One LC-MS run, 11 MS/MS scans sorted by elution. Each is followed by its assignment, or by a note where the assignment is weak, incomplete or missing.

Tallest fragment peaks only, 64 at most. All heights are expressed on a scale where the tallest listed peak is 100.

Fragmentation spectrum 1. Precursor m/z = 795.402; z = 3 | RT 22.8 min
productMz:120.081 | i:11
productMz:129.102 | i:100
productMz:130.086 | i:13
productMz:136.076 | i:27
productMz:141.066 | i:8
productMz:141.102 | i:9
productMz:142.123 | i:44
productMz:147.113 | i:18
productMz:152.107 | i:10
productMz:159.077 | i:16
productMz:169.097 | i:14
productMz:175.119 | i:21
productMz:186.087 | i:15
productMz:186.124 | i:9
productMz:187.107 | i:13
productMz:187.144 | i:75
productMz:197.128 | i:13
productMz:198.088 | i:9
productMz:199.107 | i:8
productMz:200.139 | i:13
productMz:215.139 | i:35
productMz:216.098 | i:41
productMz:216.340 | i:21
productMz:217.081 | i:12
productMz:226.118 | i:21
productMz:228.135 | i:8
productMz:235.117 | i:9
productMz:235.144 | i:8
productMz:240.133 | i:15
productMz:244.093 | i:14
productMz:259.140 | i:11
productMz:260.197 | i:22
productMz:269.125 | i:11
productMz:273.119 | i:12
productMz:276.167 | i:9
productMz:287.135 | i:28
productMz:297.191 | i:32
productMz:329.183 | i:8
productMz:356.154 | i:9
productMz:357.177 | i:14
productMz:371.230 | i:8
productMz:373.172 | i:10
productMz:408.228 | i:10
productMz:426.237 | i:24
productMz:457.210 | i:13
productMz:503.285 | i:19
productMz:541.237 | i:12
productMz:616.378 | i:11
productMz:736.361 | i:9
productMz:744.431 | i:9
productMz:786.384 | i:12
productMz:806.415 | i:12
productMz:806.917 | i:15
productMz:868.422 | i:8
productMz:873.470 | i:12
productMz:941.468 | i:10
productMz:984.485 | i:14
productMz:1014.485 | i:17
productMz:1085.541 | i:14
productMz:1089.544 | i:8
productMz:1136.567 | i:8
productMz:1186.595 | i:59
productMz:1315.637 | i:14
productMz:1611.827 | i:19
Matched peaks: {"147.11": "y_1 +K", "260.20": "y_2 +L", "503.29": "y_4 +NE", "744.43": "y_6 +QL", "873.47": "y_7 +E", "1089.54": "y_9 +SE", "1186.60": "y_10 +P", "1315.64": "y_11 +E", "1611.83": "y_14 +PAK", "806.42": "y_14²⁺", "1085.54": "y_21²⁺", "215.14": "b_2 +IT", "329.18": "b_4 +GG", "941.47": "b_11", "129.10": "y_1-H2O", "130.09": "y_1-NH3", "371.23": "y_3-H2O", "197.13": "b_2-H2O", "187.14": "a_2", "186.09": "internal GGA", "198.09": "internal TGG-H2O", "216.10": "internal TGG", "269.13": "internal ASQ-H2O", "273.12": "internal SQG", "287.14": "internal ASQ", "297.19": "internal PAK", "357.18": "internal LNE", "426.24": "internal PAKE", "806.92": "y_14²⁺ iso1"}
Best match: ITGGASQGTPAKEPSEEQLNELK
How sure: almost certain
Other contenders: none close
Bond coverage: 12 of 22

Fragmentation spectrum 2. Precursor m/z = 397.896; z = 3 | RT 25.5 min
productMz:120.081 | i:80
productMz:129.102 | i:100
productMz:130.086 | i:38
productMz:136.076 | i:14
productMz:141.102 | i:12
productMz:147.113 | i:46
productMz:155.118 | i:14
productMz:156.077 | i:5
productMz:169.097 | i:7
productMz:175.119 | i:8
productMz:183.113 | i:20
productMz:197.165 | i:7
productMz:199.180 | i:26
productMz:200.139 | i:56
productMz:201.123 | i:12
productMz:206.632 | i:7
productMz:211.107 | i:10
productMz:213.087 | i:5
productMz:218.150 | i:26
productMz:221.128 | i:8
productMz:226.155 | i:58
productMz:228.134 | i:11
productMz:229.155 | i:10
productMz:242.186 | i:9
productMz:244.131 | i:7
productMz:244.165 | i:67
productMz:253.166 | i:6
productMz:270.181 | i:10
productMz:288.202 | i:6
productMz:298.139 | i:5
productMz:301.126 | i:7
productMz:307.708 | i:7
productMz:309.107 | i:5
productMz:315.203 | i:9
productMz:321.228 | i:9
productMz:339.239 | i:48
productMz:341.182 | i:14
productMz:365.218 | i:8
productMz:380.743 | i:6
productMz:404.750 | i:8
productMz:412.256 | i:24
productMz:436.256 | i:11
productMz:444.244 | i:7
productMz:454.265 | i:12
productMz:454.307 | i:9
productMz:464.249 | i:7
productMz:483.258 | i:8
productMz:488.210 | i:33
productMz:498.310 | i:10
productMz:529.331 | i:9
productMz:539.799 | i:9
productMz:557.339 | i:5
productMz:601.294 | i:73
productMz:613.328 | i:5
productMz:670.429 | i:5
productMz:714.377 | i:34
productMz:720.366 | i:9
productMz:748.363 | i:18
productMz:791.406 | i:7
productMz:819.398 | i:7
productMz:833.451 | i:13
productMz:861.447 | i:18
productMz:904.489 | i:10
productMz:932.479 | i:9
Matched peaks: {"147.11": "y_1 +K", "218.15": "y_2 +A", "365.22": "y_3 +F", "183.11": "y_3²⁺", "483.26": "y_8²⁺", "539.80": "y_9²⁺ +L", "714.38": "b_6", "129.10": "y_1-H2O", "130.09": "y_1-NH3", "200.14": "y_2-H2O", "201.12": "y_2-NH3", "199.18": "a_2", "488.21": "internal TRDD", "120.08": "immonium F"}
Best match: ILTRDDIFAK
How sure: almost certain
Other contenders: none close
Bond coverage: 6 of 9

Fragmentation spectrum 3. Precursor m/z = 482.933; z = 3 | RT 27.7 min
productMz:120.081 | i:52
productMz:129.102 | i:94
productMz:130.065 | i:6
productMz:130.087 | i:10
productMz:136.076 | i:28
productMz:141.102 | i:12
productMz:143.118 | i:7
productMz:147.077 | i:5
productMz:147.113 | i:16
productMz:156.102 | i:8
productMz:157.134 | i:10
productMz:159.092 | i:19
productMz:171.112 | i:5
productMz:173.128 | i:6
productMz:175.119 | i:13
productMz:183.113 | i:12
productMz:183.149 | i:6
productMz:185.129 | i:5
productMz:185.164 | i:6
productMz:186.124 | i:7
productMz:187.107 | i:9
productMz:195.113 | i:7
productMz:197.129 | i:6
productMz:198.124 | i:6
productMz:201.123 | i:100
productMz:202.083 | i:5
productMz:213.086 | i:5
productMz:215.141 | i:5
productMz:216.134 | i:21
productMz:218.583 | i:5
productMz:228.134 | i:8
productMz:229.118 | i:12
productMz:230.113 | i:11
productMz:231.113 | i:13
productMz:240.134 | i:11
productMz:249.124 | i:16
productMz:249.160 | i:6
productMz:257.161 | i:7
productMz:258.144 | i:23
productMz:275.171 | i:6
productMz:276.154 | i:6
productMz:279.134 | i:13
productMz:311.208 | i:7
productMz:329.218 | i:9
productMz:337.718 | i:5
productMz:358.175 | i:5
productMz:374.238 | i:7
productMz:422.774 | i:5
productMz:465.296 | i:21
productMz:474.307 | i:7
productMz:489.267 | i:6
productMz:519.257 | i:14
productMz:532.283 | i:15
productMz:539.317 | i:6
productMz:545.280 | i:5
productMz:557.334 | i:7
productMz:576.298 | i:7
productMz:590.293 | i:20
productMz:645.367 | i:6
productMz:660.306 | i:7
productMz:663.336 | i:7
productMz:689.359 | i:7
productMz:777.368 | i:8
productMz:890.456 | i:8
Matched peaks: {"147.11": "y_1 +K", "275.17": "y_2 +Q", "374.24": "y_3 +V", "489.27": "y_4 +D", "576.30": "y_5 +S", "663.34": "y_6 +S", "777.37": "y_7 +N", "890.46": "y_8 +I", "229.12": "b_2 +DL", "557.33": "b_5 +SKI", "129.10": "y_1-H2O", "130.09": "y_1-NH3", "257.16": "y_2-H2O", "258.14": "y_2-NH3", "539.32": "b_5-H2O", "201.12": "a_2", "311.21": "internal LSK-H2O", "329.22": "internal LSK"}
Best match: DLSKIINSSDVQK
How sure: almost certain
Other contenders: none close
Bond coverage: 9 of 12

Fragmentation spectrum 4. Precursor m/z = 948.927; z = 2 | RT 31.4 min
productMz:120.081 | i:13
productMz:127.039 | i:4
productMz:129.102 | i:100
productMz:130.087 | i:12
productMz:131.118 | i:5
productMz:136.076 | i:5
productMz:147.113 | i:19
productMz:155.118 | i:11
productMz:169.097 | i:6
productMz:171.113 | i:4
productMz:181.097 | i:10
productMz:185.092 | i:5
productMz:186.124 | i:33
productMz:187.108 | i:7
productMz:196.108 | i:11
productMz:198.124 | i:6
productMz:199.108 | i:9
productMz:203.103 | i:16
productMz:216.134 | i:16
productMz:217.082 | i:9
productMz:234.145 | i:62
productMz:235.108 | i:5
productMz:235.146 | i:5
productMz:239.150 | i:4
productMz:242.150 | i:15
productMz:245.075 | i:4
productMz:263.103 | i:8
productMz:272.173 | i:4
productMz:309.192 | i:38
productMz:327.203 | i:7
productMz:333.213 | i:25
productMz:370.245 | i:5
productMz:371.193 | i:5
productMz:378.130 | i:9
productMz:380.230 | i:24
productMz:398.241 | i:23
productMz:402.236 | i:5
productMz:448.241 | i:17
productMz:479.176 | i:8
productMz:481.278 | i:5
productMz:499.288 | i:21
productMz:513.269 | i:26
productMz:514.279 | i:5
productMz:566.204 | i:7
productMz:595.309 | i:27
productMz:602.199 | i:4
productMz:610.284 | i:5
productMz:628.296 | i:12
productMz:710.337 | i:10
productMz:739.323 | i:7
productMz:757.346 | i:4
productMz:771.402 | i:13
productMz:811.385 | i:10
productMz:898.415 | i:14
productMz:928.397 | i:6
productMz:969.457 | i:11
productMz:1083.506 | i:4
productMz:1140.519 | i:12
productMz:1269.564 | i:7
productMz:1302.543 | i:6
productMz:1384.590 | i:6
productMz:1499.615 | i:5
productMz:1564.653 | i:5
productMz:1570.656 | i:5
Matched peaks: {"147.11": "y_1 +K", "234.15": "y_2 +S", "333.21": "y_3 +V", "448.24": "y_4 +D", "595.31": "y_5 +F", "710.34": "y_6 +D", "811.39": "y_7 +T", "898.42": "y_8 +S", "969.46": "y_9 +A", "1083.51": "y_10 +N", "1140.52": "y_11 +G", "1269.56": "y_12 +E", "1384.59": "y_13 +D", "1499.62": "y_14 +D", "1570.66": "y_15 +A", "199.11": "b_2 +(+27.99)-IG", "327.20": "b_3 +K", "398.24": "b_4 +A", "513.27": "b_5 +D", "628.30": "b_6 +D", "757.35": "b_7 +E", "928.40": "b_9 +GN", "1302.54": "b_13", "1564.65": "b_15 +FD", "129.10": "y_1-H2O", "130.09": "y_1-NH3", "216.13": "y_2-H2O", "181.10": "b_2-H2O", "309.19": "b_3-H2O", "380.23": "b_4-H2O", "610.28": "b_6-H2O", "739.32": "b_7-H2O", "171.11": "a_2", "370.25": "a_4", "169.10": "internal VS-H2O", "186.12": "internal GK", "187.11": "internal VS", "217.08": "internal TD", "235.11": "internal DF-CO", "245.08": "internal DE", "263.10": "internal DF", "378.13": "internal DFD", "479.18": "internal TDFD", "120.08": "immonium F"}
Best match: (+27.99)-IGKADDEGNASTDFDVSK
How sure: highly likely
Other contenders: none close
Bond coverage: 16 of 17

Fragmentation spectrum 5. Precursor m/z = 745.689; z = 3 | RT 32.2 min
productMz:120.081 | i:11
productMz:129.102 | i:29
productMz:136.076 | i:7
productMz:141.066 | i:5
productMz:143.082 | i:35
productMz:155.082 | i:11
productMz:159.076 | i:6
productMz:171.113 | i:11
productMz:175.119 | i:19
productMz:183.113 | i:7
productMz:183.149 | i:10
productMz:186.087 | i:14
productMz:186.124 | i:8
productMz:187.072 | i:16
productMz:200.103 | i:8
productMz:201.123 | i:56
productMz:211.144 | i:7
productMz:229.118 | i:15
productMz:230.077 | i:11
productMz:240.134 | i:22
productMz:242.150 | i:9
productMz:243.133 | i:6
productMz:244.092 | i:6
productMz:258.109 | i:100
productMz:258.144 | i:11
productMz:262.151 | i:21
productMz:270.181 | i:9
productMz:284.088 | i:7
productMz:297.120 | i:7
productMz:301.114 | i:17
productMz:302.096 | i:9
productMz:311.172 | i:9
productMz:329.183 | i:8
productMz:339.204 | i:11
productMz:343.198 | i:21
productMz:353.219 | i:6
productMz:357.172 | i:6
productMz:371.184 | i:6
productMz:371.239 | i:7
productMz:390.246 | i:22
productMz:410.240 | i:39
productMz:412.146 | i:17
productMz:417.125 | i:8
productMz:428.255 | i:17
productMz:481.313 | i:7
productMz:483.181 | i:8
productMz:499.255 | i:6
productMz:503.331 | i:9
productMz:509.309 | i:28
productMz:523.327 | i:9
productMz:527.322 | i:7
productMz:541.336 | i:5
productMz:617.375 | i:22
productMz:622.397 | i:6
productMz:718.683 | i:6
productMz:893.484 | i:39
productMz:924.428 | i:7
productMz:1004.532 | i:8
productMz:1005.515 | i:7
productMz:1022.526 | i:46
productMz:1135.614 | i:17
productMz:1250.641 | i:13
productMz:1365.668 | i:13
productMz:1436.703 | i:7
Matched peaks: {"175.12": "y_1 +R", "262.15": "y_2 +S", "390.25": "y_3 +K", "503.33": "y_4 +I", "617.38": "y_5 +N", "893.48": "y_7 +FE", "1022.53": "y_8 +E", "1135.61": "y_9 +I", "1250.64": "y_10 +D", "1365.67": "y_11 +D", "1436.70": "y_12 +A", "143.08": "b_2 +AA", "258.11": "b_3 +D", "499.26": "b_5 +IQ", "924.43": "y_16-NH3²⁺", "159.08": "internal AD-CO", "186.09": "internal AN", "187.07": "internal AD", "200.10": "internal QA", "201.12": "internal DI-CO", "229.12": "internal DI", "230.08": "internal ND", "242.15": "internal IQ", "243.13": "internal IE", "244.09": "internal EN", "301.11": "internal AND", "302.10": "internal DAD", "417.13": "internal DADD", "120.08": "immonium F"}
Best match: AADIQANDADDIEFENIKSR
How sure: almost certain
Other contenders: none close
Bond coverage: 14 of 19

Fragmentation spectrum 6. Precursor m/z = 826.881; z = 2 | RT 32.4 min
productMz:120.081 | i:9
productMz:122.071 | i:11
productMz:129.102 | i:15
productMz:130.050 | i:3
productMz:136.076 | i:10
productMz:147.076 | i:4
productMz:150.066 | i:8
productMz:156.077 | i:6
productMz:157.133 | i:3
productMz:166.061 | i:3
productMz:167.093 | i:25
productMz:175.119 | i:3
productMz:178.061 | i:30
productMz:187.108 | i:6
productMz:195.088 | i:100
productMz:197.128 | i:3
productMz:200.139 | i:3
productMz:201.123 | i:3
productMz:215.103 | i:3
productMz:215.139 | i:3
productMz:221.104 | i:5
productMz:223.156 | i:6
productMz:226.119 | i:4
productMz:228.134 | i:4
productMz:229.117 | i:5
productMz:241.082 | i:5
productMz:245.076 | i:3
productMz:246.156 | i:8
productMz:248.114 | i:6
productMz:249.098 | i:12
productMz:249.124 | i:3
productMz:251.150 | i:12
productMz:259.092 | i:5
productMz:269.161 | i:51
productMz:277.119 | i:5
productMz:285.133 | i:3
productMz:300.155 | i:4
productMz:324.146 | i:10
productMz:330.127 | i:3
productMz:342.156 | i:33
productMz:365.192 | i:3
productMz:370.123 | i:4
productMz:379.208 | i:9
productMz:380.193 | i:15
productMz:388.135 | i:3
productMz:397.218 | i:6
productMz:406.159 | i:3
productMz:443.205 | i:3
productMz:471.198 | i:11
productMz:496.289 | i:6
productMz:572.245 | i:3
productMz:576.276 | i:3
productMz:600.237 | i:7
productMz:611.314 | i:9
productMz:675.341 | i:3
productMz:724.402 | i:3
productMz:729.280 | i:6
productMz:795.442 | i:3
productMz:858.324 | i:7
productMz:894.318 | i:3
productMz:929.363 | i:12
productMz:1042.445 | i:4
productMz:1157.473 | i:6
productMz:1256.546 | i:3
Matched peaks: {"269.16": "y_2 +HL", "397.22": "y_3 +Q", "496.29": "y_4 +V", "611.31": "y_5 +D", "724.40": "y_6 +I", "795.44": "y_7 +A", "195.09": "b_2 +GH", "342.16": "b_3 +F", "471.20": "b_4 +E", "600.24": "b_5 +E", "729.28": "b_6 +E", "858.32": "b_7 +E", "929.36": "b_8 +A", "1042.45": "b_9 +I", "1157.47": "b_10 +D", "1256.55": "b_11 +V", "251.15": "y_2-H2O", "379.21": "y_3-H2O", "380.19": "y_3-NH3", "324.15": "b_3-H2O", "167.09": "a_2", "443.21": "a_4", "572.25": "a_5", "187.11": "internal DV-CO", "200.14": "internal VQ-CO", "201.12": "internal ID-CO", "215.10": "internal DV", "228.13": "internal VQ", "229.12": "internal ID", "241.08": "internal EE-H2O", "249.12": "internal FE-CO", "259.09": "internal EE", "277.12": "internal FE", "285.13": "internal HF", "300.16": "internal AID", "330.13": "internal EEA", "365.19": "internal VQH", "370.12": "internal EEE-H2O", "388.14": "internal EEE", "406.16": "internal FEE", "120.08": "immonium F"}
Best match: GHFEEEEAIDVQHL
How sure: almost certain
Other contenders: none close
Bond coverage: 11 of 13

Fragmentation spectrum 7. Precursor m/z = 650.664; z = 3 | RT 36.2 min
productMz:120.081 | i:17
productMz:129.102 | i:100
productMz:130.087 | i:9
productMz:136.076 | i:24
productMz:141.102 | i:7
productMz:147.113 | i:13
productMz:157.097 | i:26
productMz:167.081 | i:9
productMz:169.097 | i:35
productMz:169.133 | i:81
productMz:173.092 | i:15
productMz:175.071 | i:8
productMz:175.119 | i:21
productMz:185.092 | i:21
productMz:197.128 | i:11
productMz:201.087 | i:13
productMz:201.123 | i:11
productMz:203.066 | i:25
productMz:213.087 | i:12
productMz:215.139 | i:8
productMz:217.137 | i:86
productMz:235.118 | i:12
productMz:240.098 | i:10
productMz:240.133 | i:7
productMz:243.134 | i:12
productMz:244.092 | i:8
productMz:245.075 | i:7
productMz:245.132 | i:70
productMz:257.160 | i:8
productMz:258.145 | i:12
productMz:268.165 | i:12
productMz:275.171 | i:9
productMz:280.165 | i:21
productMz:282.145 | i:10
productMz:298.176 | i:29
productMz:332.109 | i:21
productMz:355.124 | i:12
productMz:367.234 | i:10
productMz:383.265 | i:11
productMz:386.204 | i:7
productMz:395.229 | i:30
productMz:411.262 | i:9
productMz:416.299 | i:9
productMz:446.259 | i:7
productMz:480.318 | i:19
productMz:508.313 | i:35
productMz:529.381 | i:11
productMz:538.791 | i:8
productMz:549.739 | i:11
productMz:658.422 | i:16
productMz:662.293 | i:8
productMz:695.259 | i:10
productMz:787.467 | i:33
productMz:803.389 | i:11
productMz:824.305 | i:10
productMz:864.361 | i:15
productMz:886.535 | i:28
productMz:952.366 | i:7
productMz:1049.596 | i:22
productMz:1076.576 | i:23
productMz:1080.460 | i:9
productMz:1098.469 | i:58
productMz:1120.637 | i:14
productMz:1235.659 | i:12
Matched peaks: {"147.11": "y_1 +K", "275.17": "y_2 +Q", "662.29": "y_5 +EEE", "864.36": "y_7 +SD", "1098.47": "y_9 +PH", "549.74": "y_9²⁺", "803.39": "y_14²⁺", "245.13": "b_2 +LM", "129.10": "y_1-H2O", "130.09": "y_1-NH3", "257.16": "y_2-H2O", "258.15": "y_2-NH3", "386.20": "y_3-H2O", "1080.46": "y_9-H2O", "217.14": "a_2", "280.17": "internal PSL-H2O", "282.15": "internal PPS", "298.18": "internal PSL", "332.11": "internal SDE", "395.23": "internal PPSL", "411.26": "internal PSLI", "508.31": "internal PPSLI", "695.26": "internal PHSDEE"}
Best match: LMVPPSLIPHSDEEEQK with an M+1 precursor
How sure: highly likely
Other contenders: none close
Bond coverage: 7 of 16

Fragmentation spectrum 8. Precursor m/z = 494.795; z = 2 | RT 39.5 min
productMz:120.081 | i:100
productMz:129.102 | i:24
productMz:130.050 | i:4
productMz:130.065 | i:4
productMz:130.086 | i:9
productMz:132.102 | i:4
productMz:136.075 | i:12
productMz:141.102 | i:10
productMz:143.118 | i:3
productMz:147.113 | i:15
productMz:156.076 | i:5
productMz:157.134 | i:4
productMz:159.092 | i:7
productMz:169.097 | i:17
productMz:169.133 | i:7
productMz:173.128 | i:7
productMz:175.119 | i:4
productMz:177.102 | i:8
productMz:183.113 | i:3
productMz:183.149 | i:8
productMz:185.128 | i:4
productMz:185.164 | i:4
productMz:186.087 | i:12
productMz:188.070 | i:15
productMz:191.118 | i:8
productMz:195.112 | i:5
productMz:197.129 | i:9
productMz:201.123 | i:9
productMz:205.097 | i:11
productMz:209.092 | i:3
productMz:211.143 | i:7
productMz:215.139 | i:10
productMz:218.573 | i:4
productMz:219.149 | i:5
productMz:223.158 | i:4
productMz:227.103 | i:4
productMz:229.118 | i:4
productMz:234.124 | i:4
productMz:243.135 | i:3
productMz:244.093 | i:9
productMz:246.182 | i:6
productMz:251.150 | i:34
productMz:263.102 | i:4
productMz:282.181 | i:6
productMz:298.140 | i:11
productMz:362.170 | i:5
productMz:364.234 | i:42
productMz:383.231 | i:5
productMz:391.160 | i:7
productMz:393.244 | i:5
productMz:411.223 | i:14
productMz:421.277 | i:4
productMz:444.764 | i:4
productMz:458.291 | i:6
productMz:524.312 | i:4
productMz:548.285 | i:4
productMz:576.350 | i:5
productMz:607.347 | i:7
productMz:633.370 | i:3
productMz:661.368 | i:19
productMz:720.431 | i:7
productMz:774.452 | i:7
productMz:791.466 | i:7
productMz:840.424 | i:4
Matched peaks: {"147.11": "y_1 +K", "246.18": "y_2 +V", "607.35": "y_5 +VDF", "720.43": "y_6 +I", "791.47": "y_7 +A", "444.76": "y_8²⁺ +P", "197.13": "b_2 +VP", "129.10": "y_1-H2O", "130.09": "y_1-NH3", "169.13": "a_2", "282.18": "internal PAI", "362.17": "internal VDF", "120.08": "immonium F"}
Best match: VPAIVDFVK with an M+1 precursor
How sure: highly likely
Other contenders: none close
Bond coverage: 6 of 8

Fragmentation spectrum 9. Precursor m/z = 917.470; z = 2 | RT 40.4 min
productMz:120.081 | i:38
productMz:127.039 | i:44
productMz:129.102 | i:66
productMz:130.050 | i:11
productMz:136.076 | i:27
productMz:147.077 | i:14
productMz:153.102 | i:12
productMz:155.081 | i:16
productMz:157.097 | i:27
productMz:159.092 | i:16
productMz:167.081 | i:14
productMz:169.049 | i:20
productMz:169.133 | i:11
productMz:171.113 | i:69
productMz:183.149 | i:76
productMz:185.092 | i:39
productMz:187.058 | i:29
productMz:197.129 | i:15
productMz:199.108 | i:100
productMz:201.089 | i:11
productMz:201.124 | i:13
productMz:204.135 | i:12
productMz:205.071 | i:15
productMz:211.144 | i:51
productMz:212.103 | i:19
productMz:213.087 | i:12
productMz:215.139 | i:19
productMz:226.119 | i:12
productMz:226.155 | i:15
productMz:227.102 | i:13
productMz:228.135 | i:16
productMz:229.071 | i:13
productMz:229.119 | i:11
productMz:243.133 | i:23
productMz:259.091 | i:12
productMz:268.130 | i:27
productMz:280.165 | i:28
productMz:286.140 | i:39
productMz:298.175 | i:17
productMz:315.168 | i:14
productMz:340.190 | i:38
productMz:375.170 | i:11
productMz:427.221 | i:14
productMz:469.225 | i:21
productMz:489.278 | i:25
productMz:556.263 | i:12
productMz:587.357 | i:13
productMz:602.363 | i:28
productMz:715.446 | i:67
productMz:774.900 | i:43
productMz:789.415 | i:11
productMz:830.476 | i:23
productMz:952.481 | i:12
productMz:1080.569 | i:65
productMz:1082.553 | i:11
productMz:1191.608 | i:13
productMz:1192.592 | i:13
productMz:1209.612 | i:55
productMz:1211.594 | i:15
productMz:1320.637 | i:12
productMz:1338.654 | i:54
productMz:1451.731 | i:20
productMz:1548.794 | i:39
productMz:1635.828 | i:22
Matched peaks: {"204.14": "y_2 +GK", "489.28": "y_4 +RE", "602.36": "y_5 +L", "715.45": "y_6 +I", "830.48": "y_7 +D", "1080.57": "y_9 +YS", "1209.61": "y_10 +E", "1338.65": "y_11 +E", "1451.73": "y_12 +L", "1548.79": "y_13 +P", "774.90": "y_13²⁺", "1635.83": "y_14 +S", "199.11": "b_2 +TP", "286.14": "b_3 +S", "129.10": "y_1-H2O", "315.17": "y_3-H2O", "1191.61": "y_10-H2O", "1192.59": "y_10-NH3", "1320.64": "y_11-H2O", "268.13": "b_3-H2O", "171.11": "a_2", "157.10": "internal PS-CO", "167.08": "internal PS-H2O", "183.15": "internal PL-CO", "185.09": "internal PS", "201.12": "internal DI-CO", "211.14": "internal PL", "215.14": "internal LE-CO", "229.12": "internal DI", "243.13": "internal LE", "259.09": "internal EE", "280.17": "internal SPL-H2O", "298.18": "internal SPL", "427.22": "internal SPLE", "136.08": "immonium Y"}
Best match: TPSPLEEYSDILREGK
How sure: almost certain
Other contenders: none close
Bond coverage: 11 of 15

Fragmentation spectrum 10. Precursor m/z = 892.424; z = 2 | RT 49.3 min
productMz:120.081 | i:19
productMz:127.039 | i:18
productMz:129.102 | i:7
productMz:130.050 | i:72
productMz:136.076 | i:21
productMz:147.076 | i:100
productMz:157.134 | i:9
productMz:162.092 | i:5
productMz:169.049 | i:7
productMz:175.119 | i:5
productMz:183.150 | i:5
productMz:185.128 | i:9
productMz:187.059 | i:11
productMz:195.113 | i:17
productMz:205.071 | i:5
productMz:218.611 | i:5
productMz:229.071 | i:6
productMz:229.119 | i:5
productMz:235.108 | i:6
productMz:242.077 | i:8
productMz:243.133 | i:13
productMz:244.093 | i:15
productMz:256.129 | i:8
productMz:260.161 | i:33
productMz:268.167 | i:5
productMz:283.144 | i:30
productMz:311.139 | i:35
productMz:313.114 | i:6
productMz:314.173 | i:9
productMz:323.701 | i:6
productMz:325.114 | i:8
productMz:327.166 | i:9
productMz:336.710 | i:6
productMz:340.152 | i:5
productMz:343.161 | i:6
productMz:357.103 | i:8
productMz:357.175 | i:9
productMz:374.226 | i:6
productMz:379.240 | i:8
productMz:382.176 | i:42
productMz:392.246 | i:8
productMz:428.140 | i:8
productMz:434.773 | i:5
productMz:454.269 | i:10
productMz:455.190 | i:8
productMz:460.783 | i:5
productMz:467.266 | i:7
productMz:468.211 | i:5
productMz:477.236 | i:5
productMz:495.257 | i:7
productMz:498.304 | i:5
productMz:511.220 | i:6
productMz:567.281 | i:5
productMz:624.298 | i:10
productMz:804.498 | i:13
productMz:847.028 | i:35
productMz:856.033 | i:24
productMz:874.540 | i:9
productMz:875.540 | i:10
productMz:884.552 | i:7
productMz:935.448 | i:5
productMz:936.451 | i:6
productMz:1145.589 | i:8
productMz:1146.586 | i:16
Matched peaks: {"147.08": "y_1 +Q", "260.16": "y_2 +I", "311.14": "b_2 +FY", "382.18": "b_3 +A", "495.26": "b_4 +I", "624.30": "b_5 +E", "130.05": "y_1-NH3", "243.13": "y_2-NH3", "314.17": "y_3-NH3", "283.14": "a_2", "467.27": "a_4", "157.13": "internal AI-CO", "185.13": "internal AI", "229.12": "internal LD", "235.11": "internal YA", "244.09": "internal DQ", "343.16": "internal DQV", "357.18": "internal LDQ", "477.24": "internal YAIE", "120.08": "immonium F", "136.08": "immonium Y"}
Best match: FYAIELDQVDDGSAIQ
How sure: highly likely
Other contenders: none close
Bond coverage: 6 of 15

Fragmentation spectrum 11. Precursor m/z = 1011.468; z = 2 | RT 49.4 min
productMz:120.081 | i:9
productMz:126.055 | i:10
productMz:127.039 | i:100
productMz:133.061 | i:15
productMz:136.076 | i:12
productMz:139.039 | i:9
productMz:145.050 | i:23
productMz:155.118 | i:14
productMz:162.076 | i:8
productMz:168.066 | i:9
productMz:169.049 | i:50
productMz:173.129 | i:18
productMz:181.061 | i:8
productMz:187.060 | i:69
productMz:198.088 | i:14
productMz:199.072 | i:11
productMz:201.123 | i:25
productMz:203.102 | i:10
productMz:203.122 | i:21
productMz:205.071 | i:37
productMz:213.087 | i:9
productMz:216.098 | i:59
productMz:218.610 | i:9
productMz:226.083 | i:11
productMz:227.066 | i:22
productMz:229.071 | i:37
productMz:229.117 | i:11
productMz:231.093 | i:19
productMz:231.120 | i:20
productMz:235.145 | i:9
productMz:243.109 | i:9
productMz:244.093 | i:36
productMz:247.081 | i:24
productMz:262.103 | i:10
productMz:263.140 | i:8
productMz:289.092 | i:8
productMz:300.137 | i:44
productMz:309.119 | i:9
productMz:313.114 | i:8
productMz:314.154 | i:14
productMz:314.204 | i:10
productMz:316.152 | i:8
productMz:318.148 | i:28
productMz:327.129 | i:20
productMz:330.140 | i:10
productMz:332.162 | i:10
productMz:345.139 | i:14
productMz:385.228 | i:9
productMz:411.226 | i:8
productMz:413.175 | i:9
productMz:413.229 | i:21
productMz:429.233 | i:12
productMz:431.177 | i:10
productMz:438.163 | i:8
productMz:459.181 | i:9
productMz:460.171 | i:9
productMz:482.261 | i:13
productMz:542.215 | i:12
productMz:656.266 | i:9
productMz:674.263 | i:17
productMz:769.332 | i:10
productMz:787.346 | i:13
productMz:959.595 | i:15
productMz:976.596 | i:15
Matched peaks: {"133.06": "y_1 +N", "262.10": "y_2 +E", "231.12": "b_2 +VM", "318.15": "b_3 +S", "244.09": "y_2-H2O", "345.14": "y_3-H2O", "459.18": "y_4-H2O", "460.17": "y_4-NH3", "674.26": "y_6-H2O", "787.35": "y_7-H2O", "300.14": "b_3-H2O", "413.23": "b_4-H2O", "203.12": "a_2", "314.15": "internal MSI-H2O", "316.15": "internal SDI", "330.14": "internal SQN", "332.16": "internal MSI", "429.23": "internal SILD", "431.18": "internal DSDI"}
Best match: VMSILDAGDSDILSQNTEN
How sure: about even
Other contenders: none close

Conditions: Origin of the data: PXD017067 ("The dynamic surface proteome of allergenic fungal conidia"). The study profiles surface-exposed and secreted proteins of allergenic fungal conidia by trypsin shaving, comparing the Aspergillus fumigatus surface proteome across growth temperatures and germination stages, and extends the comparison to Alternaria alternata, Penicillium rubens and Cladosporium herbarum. Digest: trypsin. The instrument was Q Exactive.